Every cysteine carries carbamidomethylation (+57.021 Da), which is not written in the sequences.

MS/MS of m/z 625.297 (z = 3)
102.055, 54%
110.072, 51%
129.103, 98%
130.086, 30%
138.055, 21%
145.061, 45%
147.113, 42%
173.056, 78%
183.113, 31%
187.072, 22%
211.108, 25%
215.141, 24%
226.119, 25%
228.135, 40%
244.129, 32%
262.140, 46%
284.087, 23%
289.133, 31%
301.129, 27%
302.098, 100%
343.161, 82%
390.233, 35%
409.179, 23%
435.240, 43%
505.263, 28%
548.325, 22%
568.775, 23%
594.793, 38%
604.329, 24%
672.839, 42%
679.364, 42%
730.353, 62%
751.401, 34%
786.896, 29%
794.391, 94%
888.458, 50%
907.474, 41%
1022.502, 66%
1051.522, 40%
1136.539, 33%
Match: DGEIDGVHYHFVDKDK
How sure: 99%
Runners-up: nothing close
Formula: C83H120N22O28; Explained intensity: 61%; Bond coverage: 13 of 15; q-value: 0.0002; Protein match: Guanylate kinase (gmk, A0AAI8MKT1); Measured neutral mass: 1872.869 Da
Identified fragments:
302.098  b3
129.103  y1-H2O
173.056  b2
730.353  y12++
102.055  imm(E)
110.072  imm(H)
888.458  y7
262.140  y2
145.061  a2
147.113  y1
672.839  y11++
1051.522  y8
594.793  y9++
390.233  y3
751.401  y6
244.129  y2-H2O
130.086  y1-NH3
786.896  y13++
505.263  y4
301.129  internal HY
604.329  y5
284.087  b3-H2O
187.072  internal GE

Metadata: The biological material was derived from Helicobacter cinaedi CCUG 18818 = ATCC BAA-847. Sample details: strain: ATCC BAA-847. The proteins had been digested by trypsin. The instrument in this experiment was Q Exactive HF.